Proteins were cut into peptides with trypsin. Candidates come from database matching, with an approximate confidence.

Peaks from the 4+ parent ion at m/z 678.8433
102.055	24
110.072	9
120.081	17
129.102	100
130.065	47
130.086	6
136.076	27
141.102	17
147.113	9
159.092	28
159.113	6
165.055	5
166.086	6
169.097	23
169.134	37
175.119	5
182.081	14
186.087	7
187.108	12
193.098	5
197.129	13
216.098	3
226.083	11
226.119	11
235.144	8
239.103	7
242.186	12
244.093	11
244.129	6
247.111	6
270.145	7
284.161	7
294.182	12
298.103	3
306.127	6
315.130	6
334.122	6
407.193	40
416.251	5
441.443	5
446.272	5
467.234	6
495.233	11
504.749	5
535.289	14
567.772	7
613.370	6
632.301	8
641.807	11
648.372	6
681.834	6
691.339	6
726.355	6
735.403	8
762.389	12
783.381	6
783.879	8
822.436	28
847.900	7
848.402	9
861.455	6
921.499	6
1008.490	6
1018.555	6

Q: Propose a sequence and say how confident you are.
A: {"DKNHPAVVM(+15.99)WSVANEPVSSLKPAGY": "very high, 98%"}

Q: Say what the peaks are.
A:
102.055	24 imm E
110.072	9 imm H
120.081	17 ?
129.102	100 ?
130.065	47 ?
130.086	6 ?
136.076	27 imm Y
141.102	17 ?
147.113	9 ?
159.092	28 imm W
159.113	6 ?
165.055	5 ?
166.086	6 ?
169.097	23 ?
169.134	37 ?
175.119	5 ?
182.081	14 y1
186.087	7 ?
187.108	12 ?
193.098	5 ?
197.129	13 ?
216.098	3 ?
226.083	11 ?
226.119	11 b2-H2O
235.144	8 ?
239.103	7 y2
242.186	12 ?
244.093	11 ?
244.129	6 b2
247.111	6 ?
270.145	7 ?
284.161	7 internal PVS
294.182	12 ?
298.103	3 ?
306.127	6 ?
315.130	6 internal ANE
334.122	6 ?
407.193	40 y4
416.251	5 internal SSLK
441.443	5 ?
446.272	5 ?
467.234	6 a4
495.233	11 b4
504.749	5 b9 2+
535.289	14 y5
567.772	7 ?
613.370	6 ?
632.301	8 b11-H2O 2+
641.807	11 ?
648.372	6 y6
681.834	6 b12-H2O 2+
691.339	6 ?
726.355	6 b13 2+
735.403	8 y7
762.389	12 b7
783.381	6 b14 2+
783.879	8 b14 2+ isotope
822.436	28 y8
847.900	7 b15 2+
848.402	9 b15 2+ isotope
861.455	6 b8
921.499	6 y9
1008.490	6 b9
1018.555	6 y10

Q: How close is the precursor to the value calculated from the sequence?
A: m/z (calc) = 678.8417; error = +2.3 ppm.

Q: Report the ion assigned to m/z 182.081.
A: m/z 182.081 is identified as y1, representing the last residue (Y), charge 1+.

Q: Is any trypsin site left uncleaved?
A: The count is 1, after K2.